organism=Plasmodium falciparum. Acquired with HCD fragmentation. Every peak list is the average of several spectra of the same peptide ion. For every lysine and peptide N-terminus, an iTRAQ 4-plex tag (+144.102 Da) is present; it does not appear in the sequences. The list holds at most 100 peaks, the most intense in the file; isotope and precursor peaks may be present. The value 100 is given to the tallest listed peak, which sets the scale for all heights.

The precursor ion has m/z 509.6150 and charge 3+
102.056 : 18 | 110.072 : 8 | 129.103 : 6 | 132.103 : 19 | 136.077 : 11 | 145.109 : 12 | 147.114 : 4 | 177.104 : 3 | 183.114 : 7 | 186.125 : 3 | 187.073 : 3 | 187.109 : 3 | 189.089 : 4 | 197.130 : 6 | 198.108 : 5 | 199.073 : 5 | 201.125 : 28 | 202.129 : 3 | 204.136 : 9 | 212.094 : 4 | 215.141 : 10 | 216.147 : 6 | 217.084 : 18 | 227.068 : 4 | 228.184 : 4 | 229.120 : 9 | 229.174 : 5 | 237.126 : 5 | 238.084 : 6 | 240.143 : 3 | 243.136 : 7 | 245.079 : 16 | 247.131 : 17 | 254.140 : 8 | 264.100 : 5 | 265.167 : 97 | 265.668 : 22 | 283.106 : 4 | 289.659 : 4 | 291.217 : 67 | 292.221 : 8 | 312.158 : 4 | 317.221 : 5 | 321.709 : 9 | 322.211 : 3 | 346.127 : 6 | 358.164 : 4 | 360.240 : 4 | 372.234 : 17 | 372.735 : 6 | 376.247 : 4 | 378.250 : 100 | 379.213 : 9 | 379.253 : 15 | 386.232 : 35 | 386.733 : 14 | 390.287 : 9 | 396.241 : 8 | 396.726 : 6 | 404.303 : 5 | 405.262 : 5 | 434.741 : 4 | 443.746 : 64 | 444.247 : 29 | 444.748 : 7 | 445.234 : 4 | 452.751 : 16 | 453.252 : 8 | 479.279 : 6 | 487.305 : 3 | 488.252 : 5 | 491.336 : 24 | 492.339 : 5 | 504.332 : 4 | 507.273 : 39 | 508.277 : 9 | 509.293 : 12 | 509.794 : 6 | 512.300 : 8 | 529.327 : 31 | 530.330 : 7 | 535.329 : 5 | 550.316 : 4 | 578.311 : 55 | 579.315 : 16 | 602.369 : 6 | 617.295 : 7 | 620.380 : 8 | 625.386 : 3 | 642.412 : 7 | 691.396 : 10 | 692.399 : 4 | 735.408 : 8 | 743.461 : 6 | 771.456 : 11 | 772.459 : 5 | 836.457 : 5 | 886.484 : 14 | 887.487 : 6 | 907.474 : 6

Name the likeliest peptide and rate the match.
AYQALTDEISK
Match confidence: almost certain, 99%

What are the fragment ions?
y2+ = 378.250, y1+ = 291.217, b4+ = 578.311, b3+ = 507.273, y3+ = 491.336, E immonium = 102.056, b4+ iso1 = 579.315, y2+ iso1 = 379.253, intact tag = 145.109, Y immonium = 136.077, b5+ = 691.396, b3+ iso1 = 508.277, b2+ = 379.213, y4+ = 620.380, y5+ = 735.408, y1+ iso1 = 292.221, TDE internal = 346.127, a3+ = 479.279, y4-H2O+ = 602.369, b1+ = 216.147, b7+ = 907.474, y6+ = 836.457, y3+ iso1 = 492.339, a4+ = 550.316, b5+ iso1 = 692.399, DEI internal = 358.164, y2-H2O+ = 360.240

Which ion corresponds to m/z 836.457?
The m/z 836.457 peak is y6+, meaning the last 6 residues (TDEISK), charge 1+.